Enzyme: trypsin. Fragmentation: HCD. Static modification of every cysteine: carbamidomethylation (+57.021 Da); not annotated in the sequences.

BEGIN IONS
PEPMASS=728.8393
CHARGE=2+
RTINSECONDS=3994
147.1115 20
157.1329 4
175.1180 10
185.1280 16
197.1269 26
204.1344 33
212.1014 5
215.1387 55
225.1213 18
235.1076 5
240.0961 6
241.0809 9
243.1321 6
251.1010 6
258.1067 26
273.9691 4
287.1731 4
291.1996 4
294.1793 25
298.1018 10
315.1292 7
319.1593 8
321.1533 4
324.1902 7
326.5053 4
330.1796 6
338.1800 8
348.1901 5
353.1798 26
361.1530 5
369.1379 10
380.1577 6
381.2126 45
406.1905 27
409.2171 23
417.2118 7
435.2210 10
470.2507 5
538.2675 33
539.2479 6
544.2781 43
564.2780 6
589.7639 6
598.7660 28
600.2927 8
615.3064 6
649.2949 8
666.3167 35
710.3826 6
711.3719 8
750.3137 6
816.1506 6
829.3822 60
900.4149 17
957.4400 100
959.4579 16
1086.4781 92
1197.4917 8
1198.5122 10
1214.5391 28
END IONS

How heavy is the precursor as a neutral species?
Neutral mass = 2 × (m/z − 1.00728) = 1455.664 Da.

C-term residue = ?
Arginine, written R.

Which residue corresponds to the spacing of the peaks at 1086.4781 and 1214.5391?
That is a gap of 128.0610, so it matches glutamine (Q) (residue mass 128.0586).

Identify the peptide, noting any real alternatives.
EIQEGAYQEAYR
Reliability: near certain, 99%
Could also be: n/a

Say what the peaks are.
ion	m/z
y1	175.1180
a2	215.1387
b2-H2O	225.1213
int. AY	235.1076
int. QE-H2O	240.0961
b2	243.1321
int. QE	258.1067
int. QEG	315.1292
y2-NH3	321.1533
y2	338.1800
b3-H2O	353.1798
y6-H2O++	406.1905
y3	409.2171
b5-H2O	539.2479
y10-H2O++	598.7660
y5-NH3	649.2949
y5	666.3167
y6	829.3822
y7	900.4149
y8	957.4400
y9	1086.4781
y10	1214.5391

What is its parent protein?
Flagellar assembly protein FliH (AZI85_00285, A0A150WV85, Bdellovibrio bacteriovorus), residues 95 to 106; the same sequence is also encoded elsewhere (other genes: 1).

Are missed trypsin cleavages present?
It has none.

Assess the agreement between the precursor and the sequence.
Theory gives m/z 728.8388; the error is then +0.7 ppm.

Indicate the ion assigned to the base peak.
At m/z 957.4400: y8, corresponding to the last 8 residues (GAYQEAYR), charge 1+.